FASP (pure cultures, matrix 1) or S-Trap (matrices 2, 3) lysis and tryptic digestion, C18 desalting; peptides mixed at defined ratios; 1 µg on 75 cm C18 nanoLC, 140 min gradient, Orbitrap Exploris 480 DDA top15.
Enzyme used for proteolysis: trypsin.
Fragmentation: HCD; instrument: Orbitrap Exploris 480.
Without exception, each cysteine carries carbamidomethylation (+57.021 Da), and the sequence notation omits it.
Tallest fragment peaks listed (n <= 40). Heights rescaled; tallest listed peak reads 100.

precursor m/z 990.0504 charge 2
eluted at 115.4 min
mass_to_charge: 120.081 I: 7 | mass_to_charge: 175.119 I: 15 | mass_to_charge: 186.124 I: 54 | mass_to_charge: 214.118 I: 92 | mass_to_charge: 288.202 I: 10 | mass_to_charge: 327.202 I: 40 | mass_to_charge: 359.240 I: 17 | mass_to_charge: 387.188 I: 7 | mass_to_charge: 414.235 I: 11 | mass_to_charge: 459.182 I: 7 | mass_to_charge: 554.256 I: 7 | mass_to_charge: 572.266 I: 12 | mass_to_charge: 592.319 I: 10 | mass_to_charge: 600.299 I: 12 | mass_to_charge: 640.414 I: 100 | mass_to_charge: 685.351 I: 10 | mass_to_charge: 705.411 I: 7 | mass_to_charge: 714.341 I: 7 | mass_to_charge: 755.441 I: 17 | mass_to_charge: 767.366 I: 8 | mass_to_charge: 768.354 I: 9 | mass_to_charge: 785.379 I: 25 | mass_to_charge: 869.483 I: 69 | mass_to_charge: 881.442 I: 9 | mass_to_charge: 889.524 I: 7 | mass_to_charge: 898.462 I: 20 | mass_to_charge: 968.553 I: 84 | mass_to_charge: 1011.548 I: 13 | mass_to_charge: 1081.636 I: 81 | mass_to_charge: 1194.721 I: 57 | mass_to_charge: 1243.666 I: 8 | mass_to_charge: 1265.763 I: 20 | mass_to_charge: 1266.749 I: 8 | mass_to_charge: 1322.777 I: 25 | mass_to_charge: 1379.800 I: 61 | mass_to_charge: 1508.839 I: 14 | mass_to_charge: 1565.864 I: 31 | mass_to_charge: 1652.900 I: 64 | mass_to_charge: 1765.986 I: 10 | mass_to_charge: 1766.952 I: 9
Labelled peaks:
175.119	y1
288.202	y2
359.240	y3
640.414	y6
755.441	y7
869.483	y8
968.553	y9
1081.636	y10
1194.721	y11
1265.763	y12
1322.777	y13
1379.800	y14
1508.839	y15
1565.864	y16
1652.900	y17
1765.986	y18
214.118	b2
327.202	b3
414.235	b4
600.299	b6
714.341	b8
785.379	b9
898.462	b10
1011.548	b11
767.366	b9-H2O
768.354	b9-NH3
881.442	b10-NH3
186.124	a2
387.188	internal ISGE
Ranked matches:
* NVISGEGGALLVNDPALALR | high
Modifications: none
Formula: C86H147N25O28
Share of listed intensity explained: 91%
Backbone bonds with an ion: 16 of 19
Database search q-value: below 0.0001
Precursor neutral mass: 1978.086 Da